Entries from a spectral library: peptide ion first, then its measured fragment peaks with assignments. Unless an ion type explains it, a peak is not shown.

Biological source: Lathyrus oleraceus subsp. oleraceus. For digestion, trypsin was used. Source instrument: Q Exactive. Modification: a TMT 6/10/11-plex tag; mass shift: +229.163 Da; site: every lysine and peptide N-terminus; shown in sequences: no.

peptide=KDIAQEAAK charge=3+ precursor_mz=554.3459
230.170 49 intact tag
376.275 18 y1
447.313 13 y2
518.350 15 y3
647.391 10 y4
702.455 100 b2
758.428 3 y5-NH3
775.453 4 y5
787.543 6 a3
815.539 19 b3
846.489 5 y6
858.579 11 a4
886.575 16 b4
959.563 4 y7
986.639 13 a5
1014.634 18 b5
1115.676 10 a6
1143.677 24 b6
1214.716 9 b7
1661.026 24 parent
Probability correct: 99%

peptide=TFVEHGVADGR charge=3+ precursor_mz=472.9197
110.072 100 H immonium
112.087 11 R-NH3 immonium
120.081 6 F immonium
157.097 4 int(GV)
158.092 27 y1-NH3
175.119 52 y1
195.088 7 int(HG)
215.114 10 y2-NH3
230.170 92 intact tag
232.140 73 y2
249.098 5 int(EH-H2O)
267.109 5 int(EH)
303.223 7 a1
330.141 5 y3-NH3
331.218 31 b1
418.205 12 y4
450.292 12 a2
478.286 65 b2
517.273 6 y5
549.361 14 a3
574.294 34 y6
577.355 40 b3
678.402 11 a4
706.398 50 b4
843.458 18 b5
900.477 9 b6
Probability correct: 99%

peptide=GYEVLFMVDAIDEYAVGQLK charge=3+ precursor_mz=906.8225
120.081 25 F immonium
136.076 7 Y immonium
157.133 2 int(AI-CO)
159.076 1 int(DA-CO)
185.128 1 int(AI)
186.087 2 int(GQ)
187.071 2 int(DA)
203.121 4 int(MV-CO)
207.113 2 int(YA-CO)
215.102 4 int(VD)
229.118 3 int(EV)
230.170 16 intact tag
231.116 2 int(MV)
235.108 2 int(YA)
245.077 8 int(DE)
251.121 3 int(FM-CO)
279.116 4 int(FM)
285.156 1 int(VGQ)
286.139 2 int(VDA)
287.191 2 b1
293.113 2 int(YE)
300.155 3 int(DAI)
346.143 11 int(MVD)
358.161 2 int(IDE)
376.275 33 y1
408.140 3 int(DEY)
415.183 3 int(DAID)
417.180 1 int(MVDA)
422.260 3 a2
450.255 3 b2
489.360 24 y2
493.211 4 int(FMVD)
551.303 4 a3
579.297 24 b3
600.391 3 y3-NH3
617.420 7 y3
650.371 5 a4
657.413 2 y4-NH3
674.440 46 y4
678.366 50 b4
756.483 2 y5-NH3
763.454 2 a5
773.509 15 y5
791.450 92 b5
844.545 10 y6
910.524 5 a6
938.519 100 b6
1007.610 3 y7
1041.569 2 a7
1069.559 41 b7
1168.629 13 b8
1251.681 2 y9
1283.651 14 b9
1354.694 6 b10
Probability correct: 99%

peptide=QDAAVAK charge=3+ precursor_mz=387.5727
230.170 20 intact tag
330.234 9 a1
358.229 23 b1
376.276 28 y1
447.313 31 y2
455.245 1 b2-H2O
456.229 3 b2-NH3
473.256 100 b2
Probability correct: 95%